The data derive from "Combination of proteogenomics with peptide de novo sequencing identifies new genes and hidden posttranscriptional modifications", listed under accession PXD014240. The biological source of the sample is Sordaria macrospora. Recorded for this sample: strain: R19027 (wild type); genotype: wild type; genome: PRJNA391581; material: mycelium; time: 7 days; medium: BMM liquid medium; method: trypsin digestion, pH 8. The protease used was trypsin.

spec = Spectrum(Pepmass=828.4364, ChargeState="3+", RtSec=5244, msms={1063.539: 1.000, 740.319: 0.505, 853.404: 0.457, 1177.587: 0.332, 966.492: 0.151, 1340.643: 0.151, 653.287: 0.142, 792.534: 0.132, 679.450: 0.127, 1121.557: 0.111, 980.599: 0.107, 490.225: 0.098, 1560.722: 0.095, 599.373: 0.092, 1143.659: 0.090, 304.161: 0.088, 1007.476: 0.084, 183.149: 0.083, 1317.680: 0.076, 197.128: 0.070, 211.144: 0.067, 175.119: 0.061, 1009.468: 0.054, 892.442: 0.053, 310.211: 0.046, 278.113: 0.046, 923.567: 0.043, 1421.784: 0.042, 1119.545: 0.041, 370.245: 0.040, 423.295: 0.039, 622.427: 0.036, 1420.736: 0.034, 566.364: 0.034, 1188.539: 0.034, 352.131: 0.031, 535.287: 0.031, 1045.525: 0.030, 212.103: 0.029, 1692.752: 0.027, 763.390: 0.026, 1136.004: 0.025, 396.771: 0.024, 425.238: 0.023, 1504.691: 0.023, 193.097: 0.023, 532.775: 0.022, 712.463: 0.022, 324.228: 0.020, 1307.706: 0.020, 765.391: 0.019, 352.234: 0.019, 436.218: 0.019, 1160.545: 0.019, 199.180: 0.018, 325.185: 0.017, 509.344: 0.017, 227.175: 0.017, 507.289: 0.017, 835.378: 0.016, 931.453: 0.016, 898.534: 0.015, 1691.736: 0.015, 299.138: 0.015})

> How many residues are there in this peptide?
Residues: 22.

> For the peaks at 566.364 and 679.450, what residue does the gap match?
The separation is 113.086, consistent with leucine or isoleucine (L/I) at residue mass 113.084.

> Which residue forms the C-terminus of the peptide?
Arginine, i.e. R.

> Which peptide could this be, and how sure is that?
1) GLKAPVLLMGYYNPLLSYGEER [99%]

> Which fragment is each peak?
{"175.119": "y1", "304.161": "y2", "490.225": "y4", "653.287": "y5", "740.319": "y6", "853.404": "y7", "966.492": "y8", "1063.539": "y9", "1177.587": "y10", "1340.643": "y11", "1560.722": "y13", "370.245": "b4", "566.364": "b6", "679.450": "b7", "792.534": "b8", "396.771": "b8^2", "923.567": "b9", "980.599": "b10", "1143.659": "b11", "1045.525": "y9-18", "1160.545": "y10-17", "352.234": "b4-18", "183.149": "internal PL-28", "197.128": "internal PV", "199.180": "internal LL-28", "211.144": "internal PL", "212.103": "internal NP", "227.175": "internal LL", "278.113": "internal YN", "310.211": "internal PVL", "324.228": "internal PLL", "325.185": "internal NPL", "352.131": "internal MGY", "423.295": "internal PVLL"}

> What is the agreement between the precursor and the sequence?
Calculation gives m/z 828.4383, hence an error of -2.3 ppm.